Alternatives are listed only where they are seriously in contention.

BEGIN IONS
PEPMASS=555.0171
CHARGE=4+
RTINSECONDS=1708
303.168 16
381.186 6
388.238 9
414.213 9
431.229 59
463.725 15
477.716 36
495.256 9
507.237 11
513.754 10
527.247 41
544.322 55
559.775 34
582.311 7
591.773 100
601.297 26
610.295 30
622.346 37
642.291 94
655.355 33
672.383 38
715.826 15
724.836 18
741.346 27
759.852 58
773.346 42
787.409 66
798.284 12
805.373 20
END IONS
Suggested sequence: H(+57.02)SGRPGGM(+15.99)TVETFDQLQQR (30%)
Ions assigned: 414.21 (y3-NH3) | 477.72 (b9(2+)) | 527.25 (b10(2+)) | 544.32 (y4) | 591.77 (b11(2+)) | 642.29 (b12(2+)) | 655.36 (y5-NH3) | 672.38 (y5) | 715.83 (b13(2+)) | 773.35 (b14(2+)) | 787.41 (y6)

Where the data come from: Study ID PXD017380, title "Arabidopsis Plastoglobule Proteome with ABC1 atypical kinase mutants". The sample derives from Arabidopsis thaliana. Conditions of this sample: strain: Col-0; time: 2.5 weeks growth; medium: soil, 16 hour photoperiod. Proteins were digested with trypsin. For these measurements the instrument was Q Exactive.